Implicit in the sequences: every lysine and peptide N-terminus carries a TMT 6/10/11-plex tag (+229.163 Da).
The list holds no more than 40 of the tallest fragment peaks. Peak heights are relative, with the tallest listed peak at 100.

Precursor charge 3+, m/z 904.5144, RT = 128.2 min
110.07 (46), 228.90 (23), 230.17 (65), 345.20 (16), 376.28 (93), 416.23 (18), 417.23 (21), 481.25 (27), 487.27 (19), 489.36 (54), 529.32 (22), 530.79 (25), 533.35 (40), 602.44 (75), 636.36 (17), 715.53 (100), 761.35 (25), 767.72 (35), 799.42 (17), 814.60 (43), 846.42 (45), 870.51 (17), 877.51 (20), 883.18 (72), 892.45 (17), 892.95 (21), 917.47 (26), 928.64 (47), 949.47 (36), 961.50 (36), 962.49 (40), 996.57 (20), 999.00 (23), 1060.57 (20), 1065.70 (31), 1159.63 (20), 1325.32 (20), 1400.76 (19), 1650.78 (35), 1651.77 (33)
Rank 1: TM[+15.9949]QNLQVVAADTEHNVLLIK
Match probability: 0.99
Also possible: -
Modifications: oxidation on M2 | Chemical formula: C113[13C]8H205N29[15N]2O36S | Precursor error: +4.4 ppm | Intensity explained: 62% | Bonds covered: 10 of 19 | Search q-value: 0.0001
Matched peaks: 376.28 y1 | 489.36 y2 | 602.44 y3 | 715.53 y4 | 814.60 y5 | 928.64 y6 | 1065.70 y7 | 533.35 y7(2+) | 961.50 b6 | 1060.57 b7 | 1159.63 b8 | 892.45 b14(2+) | 949.47 b15(2+) | 999.00 b16(2+) | 996.57 b7-CH4SO | 883.18 parent-CH4SO(3+) | 110.07 imm. H | 230.17 whole tag | 892.95 b14(2+) iso1

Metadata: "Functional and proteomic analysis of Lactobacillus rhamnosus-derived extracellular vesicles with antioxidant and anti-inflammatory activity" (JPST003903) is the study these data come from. Organism: Lacticaseibacillus rhamnosus. Sample conditions: strain: BS-Pro-8 (KCTC 15876BP); material: bacterial vesicles (extracellular vesicles and cell-derived vesicles, pooled); method: TMT 6-plex, nano-LC C18, Orbitrap Exploris 480; tmt channels: extracellular vesicles and cell-derived vesicles. Protease: trypsin. Fragmentation type: HCD.